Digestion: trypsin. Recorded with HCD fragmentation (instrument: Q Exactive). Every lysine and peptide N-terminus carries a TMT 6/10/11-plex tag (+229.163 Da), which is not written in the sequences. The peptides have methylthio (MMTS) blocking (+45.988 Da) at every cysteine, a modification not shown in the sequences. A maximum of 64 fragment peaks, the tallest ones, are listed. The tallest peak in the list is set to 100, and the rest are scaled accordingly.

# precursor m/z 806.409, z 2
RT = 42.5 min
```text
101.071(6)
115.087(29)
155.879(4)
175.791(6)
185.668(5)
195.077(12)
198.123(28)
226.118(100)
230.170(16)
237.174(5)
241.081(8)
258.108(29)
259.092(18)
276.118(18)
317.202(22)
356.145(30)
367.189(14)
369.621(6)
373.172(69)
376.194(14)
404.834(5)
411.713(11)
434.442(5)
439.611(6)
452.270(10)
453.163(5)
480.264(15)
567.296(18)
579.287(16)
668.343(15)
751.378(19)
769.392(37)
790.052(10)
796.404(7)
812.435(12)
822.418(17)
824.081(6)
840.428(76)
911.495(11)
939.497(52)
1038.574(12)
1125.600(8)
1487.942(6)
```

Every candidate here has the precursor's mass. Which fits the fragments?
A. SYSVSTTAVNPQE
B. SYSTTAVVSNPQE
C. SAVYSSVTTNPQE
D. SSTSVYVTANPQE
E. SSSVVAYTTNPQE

B, sequence SYSTTAVVSNPQE.

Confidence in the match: confident, 99%
Annotation: Imm-Q (101.071), internal PQ-CO (198.123), internal PQ (226.118), cleaved tag (230.170), y2-H2O (258.108), y2-NH3 (259.092), y2 (276.118), b1 (317.202), y3-NH3 (356.145), y3 (373.172), a2 (452.270), b2 (480.264), b3 (567.296), b4 (668.343), b5-H2O (751.378), b5 (769.392), a6 (812.435), b6-H2O (822.418), b6 (840.428), b7 (939.497), b8 (1038.574), b9 (1125.600)